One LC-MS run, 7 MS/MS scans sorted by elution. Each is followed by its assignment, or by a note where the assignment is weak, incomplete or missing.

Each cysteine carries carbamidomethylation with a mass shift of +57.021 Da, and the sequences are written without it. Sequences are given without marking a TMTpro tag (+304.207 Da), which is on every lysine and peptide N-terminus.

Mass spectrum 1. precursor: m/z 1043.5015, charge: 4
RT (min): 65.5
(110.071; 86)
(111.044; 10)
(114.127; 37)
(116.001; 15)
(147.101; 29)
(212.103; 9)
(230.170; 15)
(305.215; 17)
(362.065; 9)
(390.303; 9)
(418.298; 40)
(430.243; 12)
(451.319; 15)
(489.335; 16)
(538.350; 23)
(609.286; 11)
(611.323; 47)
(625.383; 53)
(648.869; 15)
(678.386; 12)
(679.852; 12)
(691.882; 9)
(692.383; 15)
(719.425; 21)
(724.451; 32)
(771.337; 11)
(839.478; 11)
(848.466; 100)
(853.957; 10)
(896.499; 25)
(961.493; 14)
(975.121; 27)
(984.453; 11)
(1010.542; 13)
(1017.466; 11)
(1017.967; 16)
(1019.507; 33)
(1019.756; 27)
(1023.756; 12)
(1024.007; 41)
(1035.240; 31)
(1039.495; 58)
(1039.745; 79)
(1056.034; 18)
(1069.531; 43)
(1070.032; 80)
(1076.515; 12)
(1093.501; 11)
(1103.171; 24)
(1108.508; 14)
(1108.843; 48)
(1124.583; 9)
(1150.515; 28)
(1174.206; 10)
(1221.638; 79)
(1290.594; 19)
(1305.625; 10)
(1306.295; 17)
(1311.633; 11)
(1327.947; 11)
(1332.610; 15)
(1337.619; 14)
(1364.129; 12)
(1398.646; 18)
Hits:
- LATEEPPPRSPPESESEPY[Phospho]TFSHPNNGDVSSK (0.70)
- LATEEPPPRSPPESESEPYT[Phospho]FSHPNNGDVSSK (0.15)
- LATEEPPPRSPPESESEPYTFS[Phospho]HPNNGDVSSK (0.10)
Same sequence; the site is what is uncertain.
Fragment matches (top candidate):
(110.071; 86) "immonium H"
(111.044; 10) "?"
(114.127; 37) "?"
(116.001; 15) "?"
(147.101; 29) "?"
(212.103; 9) "int(PN)"
(230.170; 15) "?"
(305.215; 17) "whole tag"
(362.065; 9) "?"
(390.303; 9) "a1"
(418.298; 40) "b1"
(430.243; 12) "?"
(451.319; 15) "y1"
(489.335; 16) "b2"
(538.350; 23) "y2"
(609.286; 11) "?"
(611.323; 47) "y9²⁺"
(625.383; 53) "y3"
(648.869; 15) "?"
(678.386; 12) "?"
(679.852; 12) "y10²⁺"
(691.882; 9) "b10²⁺"
(692.383; 15) "b10²⁺+i"
(719.425; 21) "b4"
(724.451; 32) "y4"
(771.337; 11) "?"
(839.478; 11) "y5"
(848.466; 100) "b5"
(853.957; 10) "?"
(896.499; 25) "y6"
(961.493; 14) "b15²⁺"
(975.121; 27) "?"
(984.453; 11) "?"
(1010.542; 13) "y7"
(1017.466; 11) "y15²⁺"
(1017.967; 16) "y15²⁺+i"
(1019.507; 33) "?"
(1019.756; 27) "?"
(1023.756; 12) "?"
(1024.007; 41) "?"
(1035.240; 31) "?"
(1039.495; 58) "?"
(1039.745; 79) "?"
(1056.034; 18) "?"
(1069.531; 43) "b17²⁺"
(1070.032; 80) "b17²⁺+i"
(1076.515; 12) "?"
(1093.501; 11) "?"
(1103.171; 24) "?"
(1108.508; 14) "y27³⁺"
(1108.843; 48) "y27³⁺+i"
(1124.583; 9) "y8"
(1150.515; 28) "?"
(1174.206; 10) "?"
(1221.638; 79) "y9"
(1290.594; 19) "?"
(1305.625; 10) "?"
(1306.295; 17) "?"
(1311.633; 11) "?"
(1327.947; 11) "?"
(1332.610; 15) "?"
(1337.619; 14) "?"
(1364.129; 12) "?"
(1398.646; 18) "?"

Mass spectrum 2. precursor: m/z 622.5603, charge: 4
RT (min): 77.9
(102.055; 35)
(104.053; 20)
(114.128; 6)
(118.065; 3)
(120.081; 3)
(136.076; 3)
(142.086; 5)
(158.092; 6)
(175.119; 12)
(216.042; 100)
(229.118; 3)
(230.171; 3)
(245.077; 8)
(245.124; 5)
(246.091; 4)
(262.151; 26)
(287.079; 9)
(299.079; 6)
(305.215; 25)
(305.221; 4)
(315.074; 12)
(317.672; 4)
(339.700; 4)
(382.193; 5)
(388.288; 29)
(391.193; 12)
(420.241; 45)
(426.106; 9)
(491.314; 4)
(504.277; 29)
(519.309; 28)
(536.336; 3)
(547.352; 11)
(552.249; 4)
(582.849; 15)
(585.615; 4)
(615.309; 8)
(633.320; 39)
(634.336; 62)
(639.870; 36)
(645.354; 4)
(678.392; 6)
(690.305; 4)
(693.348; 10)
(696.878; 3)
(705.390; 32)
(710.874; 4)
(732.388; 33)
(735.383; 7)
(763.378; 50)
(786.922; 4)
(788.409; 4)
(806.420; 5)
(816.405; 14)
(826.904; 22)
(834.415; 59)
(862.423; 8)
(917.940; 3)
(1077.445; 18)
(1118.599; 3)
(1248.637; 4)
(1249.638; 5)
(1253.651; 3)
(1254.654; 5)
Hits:
- DVDEAY[Phospho]MNKVELESR picked at isotope +1 (0.90)
Intensity explained: 85% | Stretches of unproven order: none
Fragment matches:
(102.055; 35) "immonium E"
(104.053; 20) "immonium M"
(114.128; 6) "?"
(118.065; 3) "?"
(120.081; 3) "?"
(136.076; 3) "immonium Y"
(142.086; 5) "?"
(158.092; 6) "y1-NH3"
(175.119; 12) "y1"
(216.042; 100) "immonium Y(ph)"
(229.118; 3) "int(VE)"
(230.171; 3) "?"
(245.077; 8) "int(DE)"
(245.124; 5) "y2-NH3"
(246.091; 4) "int(MN)"
(262.151; 26) "y2"
(287.079; 9) "int(AY[Phospho]-CO)"
(299.079; 6) "?"
(305.215; 25) "whole tag"
(305.221; 4) "?"
(315.074; 12) "int(AY[Phospho])"
(317.672; 4) "?"
(339.700; 4) "?"
(382.193; 5) "?"
(388.288; 29) "?"
(391.193; 12) "y3"
(420.241; 45) "b1"
(426.106; 9) "?"
(491.314; 4) "a2"
(504.277; 29) "y4"
(519.309; 28) "b2"
(536.336; 3) "?"
(547.352; 11) "int(NK)"
(552.249; 4) "?"
(582.849; 15) "y7²⁺"
(585.615; 4) "?"
(615.309; 8) "y5-H2O"
(633.320; 39) "y5"
(634.336; 62) "b3"
(639.870; 36) "y8²⁺"
(645.354; 4) "?"
(678.392; 6) "int(MNK)"
(690.305; 4) "?"
(693.348; 10) "?"
(696.878; 3) "y9-NH3²⁺"
(705.390; 32) "y9²⁺"
(710.874; 4) "?"
(732.388; 33) "y6"
(735.383; 7) "a4"
(763.378; 50) "b4"
(786.922; 4) "?"
(788.409; 4) "?"
(806.420; 5) "a5"
(816.405; 14) "b5-H2O"
(826.904; 22) "y10²⁺"
(834.415; 59) "b5"
(862.423; 8) "y11²⁺"
(917.940; 3) "y12-H2O²⁺"
(1077.445; 18) "b6"
(1118.599; 3) "?"
(1248.637; 4) "?"
(1249.638; 5) "?"
(1253.651; 3) "?"
(1254.654; 5) "?"

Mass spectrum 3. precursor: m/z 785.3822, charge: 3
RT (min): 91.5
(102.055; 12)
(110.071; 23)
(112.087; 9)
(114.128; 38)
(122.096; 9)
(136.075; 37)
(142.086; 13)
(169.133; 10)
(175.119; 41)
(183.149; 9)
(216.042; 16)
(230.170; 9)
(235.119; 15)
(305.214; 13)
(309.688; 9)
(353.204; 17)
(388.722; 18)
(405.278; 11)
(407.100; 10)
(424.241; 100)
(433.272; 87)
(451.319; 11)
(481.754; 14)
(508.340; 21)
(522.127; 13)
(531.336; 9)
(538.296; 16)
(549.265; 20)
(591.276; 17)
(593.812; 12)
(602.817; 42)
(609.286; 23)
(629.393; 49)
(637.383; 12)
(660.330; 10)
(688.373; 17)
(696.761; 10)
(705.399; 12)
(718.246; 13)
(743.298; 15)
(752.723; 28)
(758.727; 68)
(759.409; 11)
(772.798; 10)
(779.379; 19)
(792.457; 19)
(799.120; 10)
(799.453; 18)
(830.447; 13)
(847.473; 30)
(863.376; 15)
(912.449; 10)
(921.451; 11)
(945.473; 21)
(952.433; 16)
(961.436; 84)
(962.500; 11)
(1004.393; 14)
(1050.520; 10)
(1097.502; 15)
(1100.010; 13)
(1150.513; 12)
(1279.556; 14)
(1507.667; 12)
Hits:
- QPVYY[Phospho]DELDAASSSLRR (0.90)
- QPVY[Phospho]YDELDAASSSLRR (0.05)
Same sequence; the site is what is uncertain.
Precursor mass error: -1.2 ppm | Intensity explained: 67% | Stretches of unproven order: P2-V3, S14-R16
Fragment matches (top candidate):
(102.055; 12) "immonium E"
(110.071; 23) "?"
(112.087; 9) "immonium R-NH3"
(114.128; 38) "?"
(122.096; 9) "?"
(136.075; 37) "immonium Y"
(142.086; 13) "?"
(169.133; 10) "?"
(175.119; 41) "y1"
(183.149; 9) "?"
(216.042; 16) "immonium Y(ph)"
(230.170; 9) "?"
(235.119; 15) "?"
(305.214; 13) "whole tag"
(309.688; 9) "y5²⁺"
(353.204; 17) "y6²⁺"
(388.722; 18) "y7²⁺"
(405.278; 11) "a1"
(407.100; 10) "int(YY[Phospho])"
(424.241; 100) "y8²⁺"
(433.272; 87) "b1"
(451.319; 11) "?"
(481.754; 14) "y9²⁺"
(508.340; 21) "?"
(522.127; 13) "int(YY[Phospho]D)"
(531.336; 9) "y4"
(538.296; 16) "y10²⁺"
(549.265; 20) "?"
(591.276; 17) "?"
(593.812; 12) "y11-H2O²⁺"
(602.817; 42) "y11²⁺"
(609.286; 23) "?"
(629.393; 49) "b3"
(637.383; 12) "?"
(660.330; 10) "y12²⁺"
(688.373; 17) "y6-NH3"
(696.761; 10) "?"
(705.399; 12) "y6"
(718.246; 13) "int(PVYY[Phospho]D)"
(743.298; 15) "?"
(752.723; 28) "precursor-H3PO4³⁺"
(758.727; 68) "?"
(759.409; 11) "y7-NH3"
(772.798; 10) "?"
(779.379; 19) "precursor-H2O³⁺"
(792.457; 19) "b4"
(799.120; 10) "?"
(799.453; 18) "?"
(830.447; 13) "y8-NH3"
(847.473; 30) "y8"
(863.376; 15) "y14²⁺"
(912.449; 10) "?"
(921.451; 11) "?"
(945.473; 21) "y9-NH3"
(952.433; 16) "y16-H2O²⁺"
(961.436; 84) "y16²⁺"
(962.500; 11) "y9"
(1004.393; 14) "?"
(1050.520; 10) "?"
(1097.502; 15) "?"
(1100.010; 13) "?"
(1150.513; 12) "b6"
(1279.556; 14) "b7"
(1507.667; 12) "b9"

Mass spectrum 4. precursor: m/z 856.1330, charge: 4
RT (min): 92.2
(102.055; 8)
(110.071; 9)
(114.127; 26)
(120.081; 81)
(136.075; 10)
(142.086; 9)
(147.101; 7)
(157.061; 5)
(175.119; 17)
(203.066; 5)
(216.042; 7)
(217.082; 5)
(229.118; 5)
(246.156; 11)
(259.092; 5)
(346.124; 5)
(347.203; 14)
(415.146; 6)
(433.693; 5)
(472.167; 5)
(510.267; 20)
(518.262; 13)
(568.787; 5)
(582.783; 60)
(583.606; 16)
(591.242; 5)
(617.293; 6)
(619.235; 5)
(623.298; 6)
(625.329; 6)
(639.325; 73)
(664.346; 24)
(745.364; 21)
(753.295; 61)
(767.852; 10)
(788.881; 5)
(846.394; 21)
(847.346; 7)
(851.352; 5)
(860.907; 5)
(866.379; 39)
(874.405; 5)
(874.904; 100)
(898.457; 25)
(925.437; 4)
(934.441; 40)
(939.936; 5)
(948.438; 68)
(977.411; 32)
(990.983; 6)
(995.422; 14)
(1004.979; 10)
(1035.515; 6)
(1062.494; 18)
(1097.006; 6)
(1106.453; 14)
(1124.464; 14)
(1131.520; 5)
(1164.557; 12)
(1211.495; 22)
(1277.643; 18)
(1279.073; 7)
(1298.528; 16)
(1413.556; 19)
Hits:
- ETEPHHELPDSDGFLDSSEEIY[Phospho]YTAR (0.95)
Precursor mass error: +1.0 ppm | Intensity explained: 85% | Stretches of unproven order: E1-E3, P4-H5, P9-D10
Fragment matches:
(102.055; 8) "immonium E"
(110.071; 9) "immonium H"
(114.127; 26) "?"
(120.081; 81) "immonium F"
(136.075; 10) "immonium Y"
(142.086; 9) "?"
(147.101; 7) "?"
(157.061; 5) "?"
(175.119; 17) "y1"
(203.066; 5) "int(DS)"
(216.042; 7) "immonium Y(ph)"
(217.082; 5) "int(SE)"
(229.118; 5) "int(LD)"
(246.156; 11) "y2"
(259.092; 5) "int(EE)"
(346.124; 5) "int(SEE)"
(347.203; 14) "y3"
(415.146; 6) "int(PDSD)"
(433.693; 5) "y6²⁺"
(472.167; 5) "int(PDSDG)"
(510.267; 20) "y4"
(518.262; 13) "b6²⁺"
(568.787; 5) "?"
(582.783; 60) "b7²⁺"
(583.606; 16) "b13³⁺"
(591.242; 5) "?"
(617.293; 6) "?"
(619.235; 5) "int(PDSDGF)"
(623.298; 6) "?"
(625.329; 6) "?"
(639.325; 73) "b8²⁺"
(664.346; 24) "b3"
(745.364; 21) "b10²⁺"
(753.295; 61) "y5"
(767.852; 10) "?"
(788.881; 5) "b11²⁺"
(846.394; 21) "b12²⁺"
(847.346; 7) "?"
(851.352; 5) "?"
(860.907; 5) "?"
(866.379; 39) "y6"
(874.405; 5) "?"
(874.904; 100) "b13²⁺"
(898.457; 25) "b5"
(925.437; 4) "?"
(934.441; 40) "?"
(939.936; 5) "?"
(948.438; 68) "b14²⁺"
(977.411; 32) "y7-H2O"
(990.983; 6) "?"
(995.422; 14) "y7"
(1004.979; 10) "b15²⁺"
(1035.515; 6) "b6"
(1062.494; 18) "b16²⁺"
(1097.006; 6) "b17-H2O²⁺"
(1106.453; 14) "y8-H2O"
(1124.464; 14) "y8"
(1131.520; 5) "?"
(1164.557; 12) "b7"
(1211.495; 22) "y9"
(1277.643; 18) "b8"
(1279.073; 7) "?"
(1298.528; 16) "y10"
(1413.556; 19) "y11"

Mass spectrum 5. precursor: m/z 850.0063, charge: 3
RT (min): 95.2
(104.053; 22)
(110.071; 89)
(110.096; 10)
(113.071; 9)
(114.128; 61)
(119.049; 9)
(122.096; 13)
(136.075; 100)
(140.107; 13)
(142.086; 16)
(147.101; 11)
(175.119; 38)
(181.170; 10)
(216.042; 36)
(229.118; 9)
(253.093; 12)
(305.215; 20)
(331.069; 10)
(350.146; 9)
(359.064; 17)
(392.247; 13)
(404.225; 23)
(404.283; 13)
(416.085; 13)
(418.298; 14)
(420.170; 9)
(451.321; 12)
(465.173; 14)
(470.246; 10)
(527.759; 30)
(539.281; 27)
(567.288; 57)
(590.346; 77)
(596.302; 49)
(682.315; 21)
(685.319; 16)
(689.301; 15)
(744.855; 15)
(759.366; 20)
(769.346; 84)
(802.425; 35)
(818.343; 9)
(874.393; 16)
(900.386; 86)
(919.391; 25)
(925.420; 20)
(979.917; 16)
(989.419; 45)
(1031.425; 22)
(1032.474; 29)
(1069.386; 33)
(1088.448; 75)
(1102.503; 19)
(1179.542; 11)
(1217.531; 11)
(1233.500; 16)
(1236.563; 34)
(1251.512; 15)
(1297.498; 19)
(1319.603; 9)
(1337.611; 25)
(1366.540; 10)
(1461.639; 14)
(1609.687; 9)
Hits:
- SM[Oxidation]GYDDLDY[Phospho]GMMSDYGTAR (0.95)
- SM[Oxidation]GY[Phospho]DDLDYGMMSDYGTAR (0.05)
Same sequence; the site is what is uncertain.
Precursor mass error: +0.2 ppm | Intensity explained: 52% | Stretches of unproven order: G16-A18
Fragment matches (top candidate):
(104.053; 22) "immonium M"
(110.071; 89) "?"
(110.096; 10) "?"
(113.071; 9) "?"
(114.128; 61) "?"
(119.049; 9) "?"
(122.096; 13) "?"
(136.075; 100) "immonium Y"
(140.107; 13) "?"
(142.086; 16) "?"
(147.101; 11) "?"
(175.119; 38) "y1"
(181.170; 10) "?"
(216.042; 36) "immonium Y(ph)"
(229.118; 9) "int(DL)"
(253.093; 12) "?"
(305.215; 20) "whole tag"
(331.069; 10) "int(DY[Phospho]-CO)"
(350.146; 9) "?"
(359.064; 17) "int(DY[Phospho])"
(392.247; 13) "b1"
(404.225; 23) "y4"
(404.283; 13) "?"
(416.085; 13) "int(DY[Phospho]G)"
(418.298; 14) "?"
(420.170; 9) "?"
(451.321; 12) "?"
(465.173; 14) "?"
(470.246; 10) "?"
(527.759; 30) "?"
(539.281; 27) "b2"
(567.288; 57) "y5"
(590.346; 77) "?"
(596.302; 49) "b3"
(682.315; 21) "y6"
(685.319; 16) "?"
(689.301; 15) "?"
(744.855; 15) "?"
(759.366; 20) "b4"
(769.346; 84) "y7"
(802.425; 35) "?"
(818.343; 9) "?"
(874.393; 16) "b5"
(900.386; 86) "y8"
(919.391; 25) "?"
(925.420; 20) "b6-CH4SO"
(979.917; 16) "?"
(989.419; 45) "b6"
(1031.425; 22) "y9"
(1032.474; 29) "?"
(1069.386; 33) "?"
(1088.448; 75) "y10"
(1102.503; 19) "b7"
(1179.542; 11) "?"
(1217.531; 11) "b8"
(1233.500; 16) "?"
(1236.563; 34) "?"
(1251.512; 15) "?"
(1297.498; 19) "?"
(1319.603; 9) "?"
(1337.611; 25) "?"
(1366.540; 10) "?"
(1461.639; 14) "?"
(1609.687; 9) "?"

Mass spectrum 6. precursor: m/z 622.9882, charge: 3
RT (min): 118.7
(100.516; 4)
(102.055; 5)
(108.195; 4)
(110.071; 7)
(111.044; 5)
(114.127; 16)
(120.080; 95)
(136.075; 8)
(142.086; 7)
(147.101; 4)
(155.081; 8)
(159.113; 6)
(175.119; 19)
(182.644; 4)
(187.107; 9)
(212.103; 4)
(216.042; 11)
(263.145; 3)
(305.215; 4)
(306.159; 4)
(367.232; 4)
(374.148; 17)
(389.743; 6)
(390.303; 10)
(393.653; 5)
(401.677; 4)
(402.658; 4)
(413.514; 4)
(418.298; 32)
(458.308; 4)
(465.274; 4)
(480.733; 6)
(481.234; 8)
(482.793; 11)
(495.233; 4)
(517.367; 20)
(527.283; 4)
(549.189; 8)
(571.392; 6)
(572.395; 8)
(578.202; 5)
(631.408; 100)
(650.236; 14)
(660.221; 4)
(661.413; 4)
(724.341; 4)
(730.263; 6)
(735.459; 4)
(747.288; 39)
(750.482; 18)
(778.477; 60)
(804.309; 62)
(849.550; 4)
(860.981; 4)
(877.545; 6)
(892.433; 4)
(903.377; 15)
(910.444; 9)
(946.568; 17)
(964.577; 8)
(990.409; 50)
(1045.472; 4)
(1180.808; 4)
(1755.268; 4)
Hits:
- IVNFVSVGPTY[Phospho]MR (0.99)
Precursor mass error: -0.4 ppm | Intensity explained: 78% | Stretches of unproven order: none
Fragment matches:
(100.516; 4) "?"
(102.055; 5) "?"
(108.195; 4) "?"
(110.071; 7) "?"
(111.044; 5) "?"
(114.127; 16) "?"
(120.080; 95) "immonium F"
(136.075; 8) "immonium Y"
(142.086; 7) "?"
(147.101; 4) "?"
(155.081; 8) "int(GP)"
(159.113; 6) "int(VS-CO)"
(175.119; 19) "y1"
(182.644; 4) "?"
(187.107; 9) "int(VS)"
(212.103; 4) "?"
(216.042; 11) "immonium Y(ph)"
(263.145; 3) "?"
(305.215; 4) "whole tag"
(306.159; 4) "y2"
(367.232; 4) "?"
(374.148; 17) "y5²⁺"
(389.743; 6) "?"
(390.303; 10) "a1"
(393.653; 5) "y6-H2O²⁺"
(401.677; 4) "?"
(402.658; 4) "y6²⁺"
(413.514; 4) "?"
(418.298; 32) "b1"
(458.308; 4) "?"
(465.274; 4) "?"
(480.733; 6) "?"
(481.234; 8) "?"
(482.793; 11) "?"
(495.233; 4) "?"
(517.367; 20) "b2"
(527.283; 4) "?"
(549.189; 8) "y3"
(571.392; 6) "?"
(572.395; 8) "?"
(578.202; 5) "?"
(631.408; 100) "b3"
(650.236; 14) "y4"
(660.221; 4) "?"
(661.413; 4) "?"
(724.341; 4) "?"
(730.263; 6) "y5-NH3"
(735.459; 4) "?"
(747.288; 39) "y5"
(750.482; 18) "a4"
(778.477; 60) "b4"
(804.309; 62) "y6"
(849.550; 4) "a5"
(860.981; 4) "?"
(877.545; 6) "b5"
(892.433; 4) "?"
(903.377; 15) "y7"
(910.444; 9) "?"
(946.568; 17) "b6-H2O"
(964.577; 8) "b6"
(990.409; 50) "y8"
(1045.472; 4) "?"
(1180.808; 4) "?"
(1755.268; 4) "?"

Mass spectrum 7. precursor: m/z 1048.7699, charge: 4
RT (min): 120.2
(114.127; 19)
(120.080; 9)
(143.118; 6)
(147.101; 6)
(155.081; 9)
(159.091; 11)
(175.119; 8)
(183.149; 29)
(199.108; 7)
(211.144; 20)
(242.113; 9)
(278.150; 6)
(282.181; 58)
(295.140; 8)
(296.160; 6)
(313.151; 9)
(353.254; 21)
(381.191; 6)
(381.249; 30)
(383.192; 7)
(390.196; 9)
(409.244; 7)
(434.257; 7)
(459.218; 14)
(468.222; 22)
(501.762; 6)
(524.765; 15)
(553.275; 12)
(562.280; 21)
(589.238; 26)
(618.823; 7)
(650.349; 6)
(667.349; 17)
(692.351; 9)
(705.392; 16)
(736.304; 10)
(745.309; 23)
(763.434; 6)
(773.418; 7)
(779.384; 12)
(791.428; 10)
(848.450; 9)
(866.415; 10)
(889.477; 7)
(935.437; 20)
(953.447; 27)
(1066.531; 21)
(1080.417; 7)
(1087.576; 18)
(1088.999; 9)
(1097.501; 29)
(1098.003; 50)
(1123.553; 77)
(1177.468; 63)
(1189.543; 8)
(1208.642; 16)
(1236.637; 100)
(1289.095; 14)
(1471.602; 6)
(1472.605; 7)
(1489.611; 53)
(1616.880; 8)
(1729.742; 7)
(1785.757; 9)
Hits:
- ENSGSSSIGIPIAVPTPSPPTIGPAAPGSAPGSQY[Phospho]GTMTR (0.90)
Precursor mass error: -0.4 ppm | Intensity explained: 72% | Stretches of unproven order: N2-G4, P11-V14, P15-T16, P17-S18, P19-I22, G23-A26, P27-A30, G32-T39
Fragment matches:
(114.127; 19) "?"
(120.080; 9) "?"
(143.118; 6) "?"
(147.101; 6) "?"
(155.081; 9) "int(GP)"
(159.091; 11) "?"
(175.119; 8) "y1"
(183.149; 29) "int(IP-CO)"
(199.108; 7) "int(PT)"
(211.144; 20) "int(IP)"
(242.113; 9) "int(PGS)"
(278.150; 6) "int(PTP-H2O)"
(282.181; 58) "int(PIA)"
(295.140; 8) "?"
(296.160; 6) "int(PTP)"
(313.151; 9) "int(APGS)"
(353.254; 21) "?"
(381.191; 6) "?"
(381.249; 30) "int(IGIP)"
(383.192; 7) "int(PTPS)"
(390.196; 9) "?"
(409.244; 7) "int(PPTI)"
(434.257; 7) "b1"
(459.218; 14) "?"
(468.222; 22) "?"
(501.762; 6) "?"
(524.765; 15) "?"
(553.275; 12) "?"
(562.280; 21) "?"
(589.238; 26) "y10²⁺"
(618.823; 7) "?"
(650.349; 6) "?"
(667.349; 17) "?"
(692.351; 9) "b4"
(705.392; 16) "?"
(736.304; 10) "y14-H2O²⁺"
(745.309; 23) "y14²⁺"
(763.434; 6) "?"
(773.418; 7) "?"
(779.384; 12) "b5"
(791.428; 10) "?"
(848.450; 9) "?"
(866.415; 10) "b6"
(889.477; 7) "?"
(935.437; 20) "b7-H2O"
(953.447; 27) "b7"
(1066.531; 21) "b8"
(1080.417; 7) "y9"
(1087.576; 18) "?"
(1088.999; 9) "?"
(1097.501; 29) "y22²⁺"
(1098.003; 50) "y22²⁺+i"
(1123.553; 77) "b9"
(1177.468; 63) "y10"
(1189.543; 8) "y24²⁺"
(1208.642; 16) "a10"
(1236.637; 100) "b10"
(1289.095; 14) "?"
(1471.602; 6) "y14-H2O"
(1472.605; 7) "y14-H2O+i"
(1489.611; 53) "y14"
(1616.880; 8) "b14"
(1729.742; 7) "?"
(1785.757; 9) "y18"

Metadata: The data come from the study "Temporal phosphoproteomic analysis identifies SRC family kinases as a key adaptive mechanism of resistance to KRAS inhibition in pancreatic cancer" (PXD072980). The sample comes from Homo sapiens. Recorded for this sample: strain: Panc 04.03; material: pancreatic cancer cells. Protease: trypsin. For these measurements the instrument was Orbitrap Exploris 480 and fragmentation was done by HCD.